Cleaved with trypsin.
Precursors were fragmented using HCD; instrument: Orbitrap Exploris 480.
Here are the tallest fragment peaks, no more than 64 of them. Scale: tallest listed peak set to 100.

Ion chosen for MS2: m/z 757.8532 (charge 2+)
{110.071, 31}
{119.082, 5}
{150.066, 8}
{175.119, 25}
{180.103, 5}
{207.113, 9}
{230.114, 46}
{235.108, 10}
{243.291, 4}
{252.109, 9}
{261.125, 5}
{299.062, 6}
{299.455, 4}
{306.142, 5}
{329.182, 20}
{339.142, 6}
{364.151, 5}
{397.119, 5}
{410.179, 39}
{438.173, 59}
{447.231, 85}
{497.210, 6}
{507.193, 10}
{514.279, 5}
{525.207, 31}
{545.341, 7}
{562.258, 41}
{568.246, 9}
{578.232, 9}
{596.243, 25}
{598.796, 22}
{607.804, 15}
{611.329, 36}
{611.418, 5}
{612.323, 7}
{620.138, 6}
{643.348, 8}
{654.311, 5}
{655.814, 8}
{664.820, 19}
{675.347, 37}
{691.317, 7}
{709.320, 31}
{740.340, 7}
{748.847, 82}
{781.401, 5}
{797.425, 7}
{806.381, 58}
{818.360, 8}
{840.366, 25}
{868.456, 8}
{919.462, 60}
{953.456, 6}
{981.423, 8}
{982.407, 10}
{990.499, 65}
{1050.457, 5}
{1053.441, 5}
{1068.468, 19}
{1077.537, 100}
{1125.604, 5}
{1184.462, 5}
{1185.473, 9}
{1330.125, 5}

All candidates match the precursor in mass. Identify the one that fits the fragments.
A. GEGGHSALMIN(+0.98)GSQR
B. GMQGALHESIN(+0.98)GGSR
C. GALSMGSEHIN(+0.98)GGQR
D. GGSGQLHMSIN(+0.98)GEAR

Choice A (GEGGHSALMIN(+0.98)GSQR).

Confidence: 99%
Interpreted peaks: 1077.537 = y10; 447.231 = y4; 748.847 = p-H2O(2+); 990.499 = y9; 919.462 = y8; 438.173 = b5; 806.381 = y7; 562.258 = y5; 410.179 = a5; 675.347 = y6; 525.207 = b6; 709.320 = b8; 110.071 = imm H; 175.119 = y1; 596.243 = b7; 840.366 = b9; 598.796 = y11-H2O(2+); 664.820 = y13(2+); 1068.468 = b11; 607.804 = y11(2+); 507.193 = b6-H2O; 578.232 = b7-H2O; 568.246 = a7; 252.109 = int. GGH; 655.814 = y13-H2O(2+); 691.317 = b8-H2O; 497.210 = a6; 953.456 = b10; 339.142 = int. GGHS; 1050.457 = b11-H2O